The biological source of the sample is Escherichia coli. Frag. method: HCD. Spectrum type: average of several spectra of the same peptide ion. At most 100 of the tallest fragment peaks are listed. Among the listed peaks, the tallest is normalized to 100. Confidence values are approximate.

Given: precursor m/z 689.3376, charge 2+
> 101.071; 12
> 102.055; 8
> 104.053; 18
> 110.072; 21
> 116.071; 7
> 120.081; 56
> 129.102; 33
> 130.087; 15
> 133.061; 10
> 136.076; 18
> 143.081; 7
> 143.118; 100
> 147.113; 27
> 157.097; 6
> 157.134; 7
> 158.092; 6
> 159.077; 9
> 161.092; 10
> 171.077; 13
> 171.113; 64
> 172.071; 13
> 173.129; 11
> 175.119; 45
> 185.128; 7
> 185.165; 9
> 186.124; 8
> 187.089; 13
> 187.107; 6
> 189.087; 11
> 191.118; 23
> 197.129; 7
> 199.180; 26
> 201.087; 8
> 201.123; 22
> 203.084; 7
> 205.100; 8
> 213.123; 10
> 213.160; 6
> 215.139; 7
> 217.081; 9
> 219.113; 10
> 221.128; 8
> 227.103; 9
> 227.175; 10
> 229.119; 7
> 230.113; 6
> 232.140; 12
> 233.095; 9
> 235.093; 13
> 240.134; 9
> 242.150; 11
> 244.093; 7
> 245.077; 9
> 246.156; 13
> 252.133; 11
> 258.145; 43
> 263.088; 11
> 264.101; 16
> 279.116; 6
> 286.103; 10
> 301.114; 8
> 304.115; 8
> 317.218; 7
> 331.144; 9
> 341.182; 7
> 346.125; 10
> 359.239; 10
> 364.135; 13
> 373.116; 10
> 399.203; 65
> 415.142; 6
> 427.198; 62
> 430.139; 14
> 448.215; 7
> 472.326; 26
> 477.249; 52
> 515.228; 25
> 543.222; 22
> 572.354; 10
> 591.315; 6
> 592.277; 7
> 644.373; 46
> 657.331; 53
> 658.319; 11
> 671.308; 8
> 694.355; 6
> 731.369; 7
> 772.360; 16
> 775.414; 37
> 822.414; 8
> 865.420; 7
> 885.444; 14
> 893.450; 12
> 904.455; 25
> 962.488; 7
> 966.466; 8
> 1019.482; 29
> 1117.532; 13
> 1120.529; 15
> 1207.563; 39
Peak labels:
102.055,immonium E
104.053,immonium M
143.118,a2
158.092,y1-NH3
171.113,b2
175.119,y1
240.134,b3-H2O
246.156,y2
258.145,b3
286.103,int. STD-H2O
304.115,int. STD
341.182,b4-H2O
346.125,int. TDE
359.239,y3
472.326,y4
644.373,y6
775.414,y7
904.455,y8
1019.482,y9
1120.529,y10
1207.563,y11
Putative peptide: AVSTDEMGDIIAR
Assignment confidence: near certain
Mods: none
Molecular formula: C56H96N16O22S
Calculated monoisotopic mass: 1376.6606 Da
Cleavages seen: 10 of 12
Order taken from the database: A1-V2, G8-D9